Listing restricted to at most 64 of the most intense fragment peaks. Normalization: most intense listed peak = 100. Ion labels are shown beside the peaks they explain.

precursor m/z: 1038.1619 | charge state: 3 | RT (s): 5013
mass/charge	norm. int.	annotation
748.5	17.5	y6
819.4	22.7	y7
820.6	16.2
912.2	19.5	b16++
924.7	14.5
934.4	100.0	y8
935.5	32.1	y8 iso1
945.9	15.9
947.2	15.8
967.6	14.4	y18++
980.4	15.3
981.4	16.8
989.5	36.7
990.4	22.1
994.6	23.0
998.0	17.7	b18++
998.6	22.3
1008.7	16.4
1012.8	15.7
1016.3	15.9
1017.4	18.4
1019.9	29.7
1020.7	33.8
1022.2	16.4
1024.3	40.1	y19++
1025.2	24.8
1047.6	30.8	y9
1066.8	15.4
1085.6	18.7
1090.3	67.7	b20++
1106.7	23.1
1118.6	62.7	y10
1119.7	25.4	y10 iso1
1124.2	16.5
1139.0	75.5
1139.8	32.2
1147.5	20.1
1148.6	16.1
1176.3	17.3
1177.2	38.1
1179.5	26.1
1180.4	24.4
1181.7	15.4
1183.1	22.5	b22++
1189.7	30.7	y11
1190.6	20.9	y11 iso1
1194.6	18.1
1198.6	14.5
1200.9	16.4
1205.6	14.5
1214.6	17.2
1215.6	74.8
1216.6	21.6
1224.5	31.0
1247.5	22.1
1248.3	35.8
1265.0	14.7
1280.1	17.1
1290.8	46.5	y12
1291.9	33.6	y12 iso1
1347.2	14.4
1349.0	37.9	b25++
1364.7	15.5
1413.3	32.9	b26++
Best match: KSEVDTEYNITSVDQLTAAIDAEDSELR (prob. 0.90)
Precursor error: -3.0 ppm
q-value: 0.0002
Protein match: Thermosome subunit 3 (cct3, Q9HHA2)
Location: 248-275
Species: Haloferax volcanii
Order not shown by the fragments: K1-N9, T11-L16, E23-S25, L27-R28

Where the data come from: The sample was prepared from Haloferax volcanii. Digestion enzyme: trypsin. The instrument was LTQ Orbitrap Velos, and the fragmentation method was CID. Fragments were measured at unit resolution, so match them within 0.5 m/z.